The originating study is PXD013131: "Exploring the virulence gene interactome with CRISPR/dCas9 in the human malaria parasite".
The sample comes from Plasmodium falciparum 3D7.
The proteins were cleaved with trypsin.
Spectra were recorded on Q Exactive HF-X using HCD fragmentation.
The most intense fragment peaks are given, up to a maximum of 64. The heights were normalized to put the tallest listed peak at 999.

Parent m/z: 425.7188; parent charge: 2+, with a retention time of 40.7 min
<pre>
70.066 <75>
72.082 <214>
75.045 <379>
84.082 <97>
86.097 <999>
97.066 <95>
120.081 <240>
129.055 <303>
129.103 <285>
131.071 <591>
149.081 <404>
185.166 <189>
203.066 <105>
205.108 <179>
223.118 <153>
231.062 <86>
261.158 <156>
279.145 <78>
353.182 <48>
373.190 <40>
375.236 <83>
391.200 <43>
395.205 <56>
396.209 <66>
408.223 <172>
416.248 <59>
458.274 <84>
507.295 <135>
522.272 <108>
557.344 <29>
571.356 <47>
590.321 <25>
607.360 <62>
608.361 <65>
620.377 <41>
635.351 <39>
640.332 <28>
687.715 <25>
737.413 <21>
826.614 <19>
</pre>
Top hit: DDIVFNK (0.98)
Modified residues: none | Intensity explained: 43% | Protein's organism: Plasmodium falciparum | Order not shown by the fragments: N6-K7
Ion assignments: [(86.097, "imm(L/I)"), (129.103, "y1-H2O"), (120.081, "imm(F)"), (72.082, "imm(V)"), (408.223, "y3"), (261.158, "y2"), (507.295, "y4"), (203.066, "a2"), (84.082, "imm(K-NH3)"), (231.062, "b2"), (391.200, "y3-NH3"), (620.377, "y5")]